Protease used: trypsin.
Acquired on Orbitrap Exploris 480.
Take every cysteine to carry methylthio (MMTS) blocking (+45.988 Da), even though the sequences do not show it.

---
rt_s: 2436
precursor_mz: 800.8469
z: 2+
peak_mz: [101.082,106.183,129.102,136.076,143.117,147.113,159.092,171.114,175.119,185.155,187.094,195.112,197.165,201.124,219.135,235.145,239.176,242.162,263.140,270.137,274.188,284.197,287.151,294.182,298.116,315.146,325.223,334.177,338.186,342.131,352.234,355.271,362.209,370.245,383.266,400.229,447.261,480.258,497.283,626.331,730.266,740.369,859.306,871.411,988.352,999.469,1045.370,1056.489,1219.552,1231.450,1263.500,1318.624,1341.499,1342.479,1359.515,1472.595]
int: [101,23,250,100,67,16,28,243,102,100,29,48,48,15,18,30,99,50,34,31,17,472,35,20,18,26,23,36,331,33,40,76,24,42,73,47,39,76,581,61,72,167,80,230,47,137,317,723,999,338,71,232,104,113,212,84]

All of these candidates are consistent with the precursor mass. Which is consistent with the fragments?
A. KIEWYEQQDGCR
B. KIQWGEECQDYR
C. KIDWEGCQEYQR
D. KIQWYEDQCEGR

Pick B, KIQWGEECQDYR. Matched fragment ions of the b and y series: 3 for A, 11 for B, 3 for C and 6 for D.

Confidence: 0.99
Fragment assignments: 136.076 immonium Y; 159.092 immonium W; 175.119 y1; 338.186 y2; 352.234 b3-H2O; 370.245 b3; 730.266 y5; 859.306 y6; 988.352 y7; 1045.370 y8; 1231.450 y9; 1263.500 b10; 1341.499 y10-H2O; 1342.479 y10-NH3; 1359.515 y10; 1472.595 y11